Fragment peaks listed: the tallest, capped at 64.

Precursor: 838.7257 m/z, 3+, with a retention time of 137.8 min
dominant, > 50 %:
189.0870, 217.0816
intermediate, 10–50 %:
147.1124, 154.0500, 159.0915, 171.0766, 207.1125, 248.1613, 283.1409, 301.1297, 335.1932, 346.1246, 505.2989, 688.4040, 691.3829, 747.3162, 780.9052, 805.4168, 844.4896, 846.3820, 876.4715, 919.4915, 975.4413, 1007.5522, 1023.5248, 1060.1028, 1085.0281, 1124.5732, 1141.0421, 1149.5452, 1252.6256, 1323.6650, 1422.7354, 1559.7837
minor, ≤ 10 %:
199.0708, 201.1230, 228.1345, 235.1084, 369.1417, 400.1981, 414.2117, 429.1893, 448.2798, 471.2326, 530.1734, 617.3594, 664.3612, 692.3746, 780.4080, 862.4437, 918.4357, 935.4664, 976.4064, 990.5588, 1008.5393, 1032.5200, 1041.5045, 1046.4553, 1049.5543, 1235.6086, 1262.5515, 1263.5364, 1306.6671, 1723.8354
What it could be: {"SEESDMLYHVAQTFANWGISTK": 0.99}
PTMs: none
Theoretical neutral mass: 2513.1533 Da
Intensity explained: 70%
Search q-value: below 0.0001
Interpreted peaks: 147.1124 y1 | 248.1613 y2 | 335.1932 y3 | 448.2798 y4 | 505.2989 y5 | 691.3829 y6 | 805.4168 y7 | 876.4715 y8 | 1023.5248 y9 | 1124.5732 y10 | 1252.6256 y11 | 1323.6650 y12 | 1422.7354 y13 | 1559.7837 y14 | 780.4080 y14^2 | 1041.5045 y18^2 | 1085.0281 y19^2 | 1149.5452 y20^2 | 217.0816 b2 | 346.1246 b3 | 1262.5515 b11 | 159.0915 y3-H2O^2 | 1235.6086 y11-NH3 | 1032.5200 y18-H2O^2 | 1141.0421 y20-NH3^2 | 199.0708 b2-H2O | 530.1734 b5-H2O | 846.3820 b15-H2O^2 | 189.0870 a2 | 201.1230 internal IS | 301.1297 internal YH | 400.1981 internal YHV | 414.2117 internal LYH | 429.1893 internal ANWG | 471.2326 internal YHVA

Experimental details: Conditions of this sample: organism: Bdellovibrio bacteriovorus; material: cells; extract: whole cell extract; method: Q Exactive, HCD, 120 min gradient. The proteins had been digested by trypsin. Dissociation method: HCD.